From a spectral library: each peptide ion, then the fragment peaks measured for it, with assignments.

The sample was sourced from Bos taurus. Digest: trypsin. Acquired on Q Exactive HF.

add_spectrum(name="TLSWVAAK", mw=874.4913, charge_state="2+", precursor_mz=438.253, data=[(70.066, 14), (72.081, 22, "immonium V"), (73.064, 2), (74.061, 11, "a1"), (75.056, 4), (84.045, 3), (84.081, 12, "immonium K-NH3"), (86.097, 54, "immonium L/I"), (87.056, 2), (87.080, 2), (100.088, 2), (101.071, 10), (102.055, 2), (110.072, 15), (120.081, 8), (129.102, 17, "y1-H2O"), (130.086, 5, "y1-NH3"), (136.076, 8), (141.066, 2), (143.118, 23, "int VA-CO"), (147.113, 11, "y1"), (155.081, 3), (166.062, 2), (171.113, 7, "int VA"), (173.129, 3), (175.119, 4), (185.129, 2), (185.165, 6), (187.144, 100, "a2"), (187.164, 4), (195.088, 2), (197.128, 3, "b2-H2O"), (201.123, 5, "y2-NH3"), (215.139, 14, "b2"), (217.743, 2), (218.150, 6, "y2"), (226.119, 2), (228.133, 2), (229.620, 3), (230.135, 2), (235.119, 20), (239.114, 4), (246.128, 2), (246.156, 13), (251.151, 2), (272.171, 2), (274.119, 8, "int SW"), (289.187, 14, "y3"), (299.169, 2), (303.557, 2), (348.203, 3), (373.188, 5, "int SWV"), (388.255, 9, "y4"), (428.753, 10), (444.229, 3), (454.341, 2), (458.234, 7), (519.257, 2), (527.293, 13), (574.334, 3, "y5"), (636.400, 4), (640.372, 6), (661.366, 27, "y6"), (745.460, 3)])
Est. probability: 99%

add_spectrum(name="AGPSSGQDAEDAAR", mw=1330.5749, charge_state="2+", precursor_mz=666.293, data=[(110.071, 11), (129.066, 13, "b2"), (131.422, 12), (155.082, 12, "int GP"), (157.097, 19, "int PS-CO"), (185.092, 14, "int PS"), (212.965, 40), (234.819, 12), (261.808, 10), (280.303, 10), (317.192, 20, "y3"), (561.265, 13, "y5"), (602.267, 100, "y12^2"), (630.775, 30, "y13^2"), (632.298, 34, "y6"), (652.310, 22), (747.325, 43, "y7"), (875.384, 20, "y8"), (932.402, 64, "y9"), (1019.442, 37, "y10"), (1020.428, 24), (1106.474, 25, "y11")])
Est. probability: 99%

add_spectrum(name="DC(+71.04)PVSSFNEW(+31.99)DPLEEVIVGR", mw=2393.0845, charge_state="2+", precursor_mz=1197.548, data=[(169.134, 21, "int PV-CO"), (175.119, 22, "y1"), (187.144, 6), (197.129, 10, "int PV"), (204.087, 24), (211.144, 8, "int PL"), (228.135, 10), (232.141, 61, "y2"), (261.159, 7), (262.086, 17, "a2"), (266.150, 8, "int PVS-H2O"), (282.109, 10), (283.393, 6), (284.160, 19, "int PVS"), (290.081, 32, "b2"), (303.549, 8), (303.582, 9), (331.207, 29, "y3"), (339.203, 7), (371.181, 7), (387.137, 9, "b3"), (395.193, 9), (444.292, 41, "y4"), (486.203, 14, "b4"), (494.259, 10), (543.360, 18, "y5"), (577.320, 10), (602.306, 7), (672.404, 24, "y6"), (684.337, 6), (801.448, 16, "y7"), (1011.585, 89, "y9"), (1053.015, 8, "y18^2"), (1053.509, 17, "y18^2 isotope"), (1071.502, 8), (1094.458, 17), (1126.610, 13, "y10"), (1170.622, 10), (1174.540, 9), (1179.650, 100), (1344.675, 9, "y11"), (1473.713, 11, "y12"), (1547.742, 9), (1587.762, 25, "y13"), (1734.830, 18, "y14"), (1737.737, 7), (1767.810, 14), (1821.871, 30, "y15"), (1822.851, 15), (1908.927, 36), (1909.882, 25)])
Est. probability: 90%

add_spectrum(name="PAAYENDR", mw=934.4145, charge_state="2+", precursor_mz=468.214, data=[(70.066, 100, "immonium P"), (72.081, 10), (74.060, 5), (84.081, 11), (86.097, 10), (115.086, 5), (129.102, 16), (133.061, 11), (136.076, 6, "immonium Y"), (141.102, 55, "a2"), (143.118, 6), (147.113, 14), (169.097, 42, "b2"), (175.118, 18, "y1"), (204.133, 6), (212.973, 15), (230.113, 5), (240.134, 19, "b3"), (250.677, 5), (353.208, 5), (394.639, 6), (398.319, 5), (404.185, 5, "y3"), (425.197, 8), (440.251, 20), (450.233, 9), (459.217, 7), (533.230, 11, "y4"), (696.295, 16, "y5"), (767.328, 33, "y6"), (838.366, 17, "y7"), (839.356, 6)])
Est. probability: 99%

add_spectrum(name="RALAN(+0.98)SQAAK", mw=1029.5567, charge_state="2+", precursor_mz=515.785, data=[(72.081, 5), (84.045, 17, "immonium Q-NH3"), (84.081, 42, "immonium K-NH3"), (86.096, 9, "immonium L/I"), (87.056, 4), (88.039, 4), (101.071, 8, "immonium Q"), (102.055, 4), (110.071, 16), (115.086, 6), (128.941, 5), (129.065, 10), (129.102, 70, "y1-H2O"), (130.086, 38, "y1-NH3"), (141.101, 5), (147.113, 77, "y1"), (147.126, 5), (157.108, 9), (169.096, 17), (175.119, 18), (186.124, 7), (197.091, 6), (198.087, 8, "int SQ-H2O"), (200.139, 10, "y2-H2O"), (201.123, 7, "y2-NH3"), (204.134, 13), (212.102, 5), (212.958, 10), (216.097, 10, "int SQ"), (218.150, 52, "y2"), (272.171, 5), (285.153, 5), (287.135, 4, "int SQA"), (289.187, 23, "y3"), (298.661, 10, "b6-H2O^2"), (302.134, 41), (307.175, 9), (307.667, 8, "b6^2"), (362.689, 18, "b7-H2O^2"), (371.696, 17, "b7^2"), (398.700, 5, "b8-NH3^2"), (400.229, 100), (407.216, 19, "b8^2"), (412.265, 4, "b4"), (497.242, 11), (504.277, 29, "y5"), (506.782, 6, "precursor-H2O^2"), (507.274, 22, "precursor-NH3^2"), (510.264, 5, "b5-NH3"), (527.293, 50, "b5"), (596.320, 6, "b6-H2O"), (613.344, 5), (614.325, 12, "b6"), (631.343, 9), (699.156, 4), (714.392, 5, "a7"), (742.382, 39, "b7"), (785.427, 22, "a8"), (786.415, 6), (813.419, 31, "b8"), (856.463, 10, "a9"), (874.470, 6, "y9"), (884.457, 38, "b9"), (902.471, 8)])
Est. probability: 99%